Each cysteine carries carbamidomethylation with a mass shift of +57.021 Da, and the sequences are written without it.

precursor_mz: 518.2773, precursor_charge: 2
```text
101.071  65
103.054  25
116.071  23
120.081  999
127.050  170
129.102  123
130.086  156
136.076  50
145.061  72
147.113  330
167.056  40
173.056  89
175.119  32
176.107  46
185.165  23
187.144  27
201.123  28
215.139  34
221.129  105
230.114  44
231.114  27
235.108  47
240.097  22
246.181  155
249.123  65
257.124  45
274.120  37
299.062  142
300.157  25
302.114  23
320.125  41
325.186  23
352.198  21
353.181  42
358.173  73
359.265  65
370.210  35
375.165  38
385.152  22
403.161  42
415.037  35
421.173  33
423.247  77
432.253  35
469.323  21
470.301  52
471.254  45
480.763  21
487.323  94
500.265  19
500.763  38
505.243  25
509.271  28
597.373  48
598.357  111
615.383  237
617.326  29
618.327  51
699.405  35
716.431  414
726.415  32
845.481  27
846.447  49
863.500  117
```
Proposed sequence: GDFTQQIVK (confidence 99%)
PTMs: none | Formula: C46H74N12O15 | Precursor mass error: +0.4 ppm | Share of listed intensity explained: 76% | Bond coverage: 7 of 8 | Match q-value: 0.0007 | From protein: Outer-membrane lipoprotein carrier protein (lolA, A0AAW9D6R8) | Residues: 60-68 | Stretches of unproven order: G1-D2
Fragment ions:
| m/z | ion |
|---|---|
| 101.071 | Q immonium |
| 120.081 | F immonium |
| 129.102 | y1-H2O |
| 130.086 | y1-NH3 |
| 145.061 | a2 |
| 147.113 | y1 |
| 173.056 | b2 |
| 221.129 | FT-CO internal |
| 230.114 | TQ internal |
| 231.114 | FT-H2O internal |
| 246.181 | y2 |
| 249.123 | FT internal |
| 257.124 | QQ internal |
| 302.114 | b3-H2O |
| 320.125 | b3 |
| 358.173 | TQQ internal |
| 359.265 | y3 |
| 370.210 | QQI internal |
| 403.161 | b4-H2O |
| 421.173 | b4 |
| 423.247 | y7-H2O^2 |
| 432.253 | y7^2 |
| 470.301 | y4-NH3 |
| 471.254 | TQQI internal |
| 480.763 | y8-H2O^2 |
| 487.323 | y4 |
| 505.243 | FTQQ internal |
| 509.271 | precursor-H2O^2 |
| 598.357 | y5-NH3 |
| 615.383 | y5 |
| 699.405 | y6-NH3 |
| 716.431 | y6 |
| 845.481 | y7-H2O |
| 863.500 | y7 |

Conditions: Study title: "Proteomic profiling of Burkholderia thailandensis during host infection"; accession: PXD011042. The study covers Homo sapiens and Burkholderia thailandensis. The study applies BONCAT labelling (azidonorleucine incorporated through an engineered methionyl-tRNA synthetase, then biotin click chemistry and streptavidin enrichment) to Burkholderia thailandensis. It profiles the bacterial proteome during infection of A549 human lung epithelial cells and compares it with bacterial monoculture in LB. Input lysates and enriched eluates were analysed, with three biological replicates per condition for the quantitative comparison. Click reaction with biotin-alkyne and streptavidin enrichment; short SDS-PAGE lane cut into 10 bands, in-gel trypsin digestion; nanoLC C18 coupled to Q Exactive, data-dependent top-15, label-free spectral counting. Sample conditions: extract: total lysate (input); fraction: gel band 9. For digestion, trypsin was used. Instrument for these spectra: Q Exactive.